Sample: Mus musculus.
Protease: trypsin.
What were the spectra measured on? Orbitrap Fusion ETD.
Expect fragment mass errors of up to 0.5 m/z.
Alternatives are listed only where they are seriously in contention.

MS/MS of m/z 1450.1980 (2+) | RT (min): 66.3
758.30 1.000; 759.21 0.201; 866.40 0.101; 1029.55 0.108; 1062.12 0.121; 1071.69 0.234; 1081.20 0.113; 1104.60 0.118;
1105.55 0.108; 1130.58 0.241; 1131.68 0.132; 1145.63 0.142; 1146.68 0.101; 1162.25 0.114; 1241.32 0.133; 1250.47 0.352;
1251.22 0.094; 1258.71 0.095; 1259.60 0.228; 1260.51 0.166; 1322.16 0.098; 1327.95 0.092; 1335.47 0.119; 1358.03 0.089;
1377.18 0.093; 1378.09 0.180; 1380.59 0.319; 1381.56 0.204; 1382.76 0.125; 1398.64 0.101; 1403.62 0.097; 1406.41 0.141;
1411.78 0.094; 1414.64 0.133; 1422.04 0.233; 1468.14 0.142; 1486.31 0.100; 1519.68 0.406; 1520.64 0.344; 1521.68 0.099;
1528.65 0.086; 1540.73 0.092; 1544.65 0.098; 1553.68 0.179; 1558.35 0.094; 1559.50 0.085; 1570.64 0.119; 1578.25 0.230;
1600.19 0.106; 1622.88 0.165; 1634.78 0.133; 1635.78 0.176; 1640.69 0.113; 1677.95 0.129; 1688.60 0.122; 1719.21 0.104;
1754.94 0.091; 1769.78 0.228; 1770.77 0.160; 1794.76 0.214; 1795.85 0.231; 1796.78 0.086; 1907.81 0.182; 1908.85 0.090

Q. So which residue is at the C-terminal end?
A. Residue: lysine (K).

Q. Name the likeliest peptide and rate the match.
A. LATDKNDPHLC[+57.0215]DFIETYYLSEQVK, 99%

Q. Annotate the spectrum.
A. b7+ (758.30), b7+ iso1 (759.21), y7+ (866.40), y8+ (1029.55), y17++ (1071.69), b10+ (1105.55), y9+ (1130.58), y9+ iso1 (1131.68), y20++ (1250.47), y10+ (1259.60), y10+ iso1 (1260.51), b12+ (1380.59), b12+ iso1 (1381.56), y12+ (1519.68), y12+ iso1 (1520.64), y13+ (1634.78), b14+ (1640.69), b15+ (1769.78), b15+ iso1 (1770.77), y14+ (1794.76), y14+ iso1 (1795.85), y15+ (1907.81), y15+ iso1 (1908.85)

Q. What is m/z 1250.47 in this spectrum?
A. The identity of the m/z 1250.47 peak is y20++: the last 20 residues (KNDPHLCDFIETYYLSEQVK), charge 2+.

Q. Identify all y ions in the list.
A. y7, y8, y9, y10, y12, y13, y14, y15, y17 and y20.

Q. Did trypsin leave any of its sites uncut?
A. Missed after K5; count 1.

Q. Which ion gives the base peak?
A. Ion: b7+. m/z: 758.30. Corresponds to the first 7 residues (LATDKND), charge 1+.